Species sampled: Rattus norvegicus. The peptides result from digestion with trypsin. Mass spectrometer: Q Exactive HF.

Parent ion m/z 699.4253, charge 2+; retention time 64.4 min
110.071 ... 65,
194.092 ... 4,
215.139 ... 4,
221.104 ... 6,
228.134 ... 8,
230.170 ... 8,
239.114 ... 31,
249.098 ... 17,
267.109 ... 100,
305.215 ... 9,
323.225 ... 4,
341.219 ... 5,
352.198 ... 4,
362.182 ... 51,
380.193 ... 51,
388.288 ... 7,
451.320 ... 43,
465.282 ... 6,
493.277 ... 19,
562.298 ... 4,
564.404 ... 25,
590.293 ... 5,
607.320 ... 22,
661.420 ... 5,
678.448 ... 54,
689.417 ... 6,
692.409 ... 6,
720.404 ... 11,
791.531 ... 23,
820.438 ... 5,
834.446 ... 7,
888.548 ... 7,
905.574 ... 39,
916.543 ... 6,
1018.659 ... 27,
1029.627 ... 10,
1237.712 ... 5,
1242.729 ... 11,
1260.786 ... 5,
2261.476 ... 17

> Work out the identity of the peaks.
451.320 -> y1 +K[TMTpro], 564.404 -> y2 +L, 678.448 -> y3 +N, 791.531 -> y4 +I, 905.574 -> y5 +N, 1018.659 -> y6 +I, 1260.786 -> y8 +EI, 267.109 -> b2 +HE, 380.193 -> b3 +I, 493.277 -> b4 +I, 607.320 -> b5 +N, 720.404 -> b6 +I, 834.446 -> b7 +N, 661.420 -> y3-NH3, 888.548 -> y5-NH3, 249.098 -> b2-H2O, 362.182 -> b3-H2O, 590.293 -> b5-NH3, 239.114 -> a2, 352.198 -> a3, 465.282 -> a4, 692.409 -> a6, 228.134 -> internal-IN, 341.219 -> internal-IIN, 110.071 -> imm(H), 305.215 -> whole tag

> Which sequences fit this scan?
HEIININLK[TMTpro], 99%

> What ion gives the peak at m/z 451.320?
The m/z 451.320 peak is y1, meaning the last residue (K), charge 1+.

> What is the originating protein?
Glutathione S-transferase omega-1 (Gsto1, Q9Z339), residues 49 to 57; number of other genes with the same peptide: 1.